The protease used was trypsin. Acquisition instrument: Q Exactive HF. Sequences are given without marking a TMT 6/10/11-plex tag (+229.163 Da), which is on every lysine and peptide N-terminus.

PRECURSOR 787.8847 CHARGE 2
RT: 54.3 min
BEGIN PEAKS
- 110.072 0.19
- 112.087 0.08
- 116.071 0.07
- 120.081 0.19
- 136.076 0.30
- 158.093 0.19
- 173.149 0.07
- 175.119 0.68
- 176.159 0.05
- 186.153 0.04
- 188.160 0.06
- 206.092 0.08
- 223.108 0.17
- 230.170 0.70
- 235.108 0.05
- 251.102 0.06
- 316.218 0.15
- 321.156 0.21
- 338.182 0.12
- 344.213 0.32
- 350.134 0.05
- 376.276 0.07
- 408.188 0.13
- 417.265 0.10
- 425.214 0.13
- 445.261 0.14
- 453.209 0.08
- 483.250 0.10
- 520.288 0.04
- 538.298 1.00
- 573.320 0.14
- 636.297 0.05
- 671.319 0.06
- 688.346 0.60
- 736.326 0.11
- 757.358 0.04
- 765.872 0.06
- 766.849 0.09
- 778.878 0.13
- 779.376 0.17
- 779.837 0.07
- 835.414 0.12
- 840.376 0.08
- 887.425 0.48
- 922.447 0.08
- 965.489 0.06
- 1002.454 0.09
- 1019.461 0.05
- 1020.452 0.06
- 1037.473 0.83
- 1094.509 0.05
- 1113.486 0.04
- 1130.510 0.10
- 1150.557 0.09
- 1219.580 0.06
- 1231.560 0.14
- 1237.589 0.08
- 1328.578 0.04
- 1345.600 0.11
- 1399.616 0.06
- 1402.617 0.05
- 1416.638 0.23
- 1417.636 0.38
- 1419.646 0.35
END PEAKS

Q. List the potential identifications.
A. NTQDFSDISYR, 99%

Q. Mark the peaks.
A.
immonium R-NH3	112.087
immonium F	120.081
immonium Y	136.076
y1-NH3	158.093
y1	175.119
int. SY-CO	223.108
cleaved tag	230.170
int. FS	235.108
int. SY	251.102
a1	316.218
y2-NH3	321.156
y2	338.182
b1	344.213
int. DFS	350.134
y3-NH3	408.188
a2	417.265
y3	425.214
b2	445.261
y4-H2O	520.288
y4	538.298
b3	573.320
y5-NH3	636.297
b4-NH3	671.319
b4	688.346
prec-H2O^2	778.878
prec-NH3^2	779.376
b5	835.414
y7	887.425
b6	922.447
y8	1002.454
b7-H2O	1019.461
b7-NH3	1020.452
b7	1037.473
y9-NH3	1113.486
y9	1130.510
b8	1150.557
b9-H2O	1219.580
y10	1231.560
b9	1237.589

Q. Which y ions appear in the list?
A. y1, y2, y3, y4, y7, y8, y9 and y10.

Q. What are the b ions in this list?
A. b1, b2, b3, b4, b5, b6, b7, b8 and b9.

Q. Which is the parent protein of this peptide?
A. Nebulin (NEB, F6U1P4), residues 7862 to 7872.